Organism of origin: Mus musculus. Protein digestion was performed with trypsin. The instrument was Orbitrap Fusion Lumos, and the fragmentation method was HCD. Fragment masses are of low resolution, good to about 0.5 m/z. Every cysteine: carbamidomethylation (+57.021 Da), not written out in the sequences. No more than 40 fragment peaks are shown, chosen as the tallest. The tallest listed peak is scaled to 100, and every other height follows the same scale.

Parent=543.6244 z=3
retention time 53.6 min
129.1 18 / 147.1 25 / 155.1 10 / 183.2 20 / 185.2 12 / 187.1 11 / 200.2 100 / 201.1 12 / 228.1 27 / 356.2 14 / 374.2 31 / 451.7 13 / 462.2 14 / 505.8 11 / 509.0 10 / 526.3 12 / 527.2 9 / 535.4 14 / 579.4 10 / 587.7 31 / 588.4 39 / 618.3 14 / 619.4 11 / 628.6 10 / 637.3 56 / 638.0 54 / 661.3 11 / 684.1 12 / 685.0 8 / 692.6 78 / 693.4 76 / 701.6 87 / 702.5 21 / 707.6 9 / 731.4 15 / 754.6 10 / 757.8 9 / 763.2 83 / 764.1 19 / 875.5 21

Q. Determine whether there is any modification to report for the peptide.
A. Negative.

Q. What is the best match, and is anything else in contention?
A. NLQVSNNKIEDAGVK (99%)

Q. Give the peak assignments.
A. [(147.1, "y1"), (374.2, "y4"), (618.3, "y6"), (731.4, "y7"), (587.7, "y11 2+"), (637.3, "y12 2+"), (701.6, "y13 2+"), (757.8, "y14 2+"), (228.1, "b2"), (356.2, "b3"), (692.6, "b13 2+"), (129.1, "y1-H2O"), (535.4, "y10-H2O 2+"), (200.2, "a2"), (628.6, "b11 2+ or y12-H2O 2+")]

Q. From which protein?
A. NACHT, LRR and PYD domains-containing protein 4C (Nlrp4c, Q3TKR3), residues 864 to 878.

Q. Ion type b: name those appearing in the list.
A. b2, b3 and b13.

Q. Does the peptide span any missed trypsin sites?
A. 1 found, after K8.

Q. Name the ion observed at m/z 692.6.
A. m/z 692.6 is due to b13 2+, that is, the first 13 residues (NLQVSNNKIEDAG), charge 2+.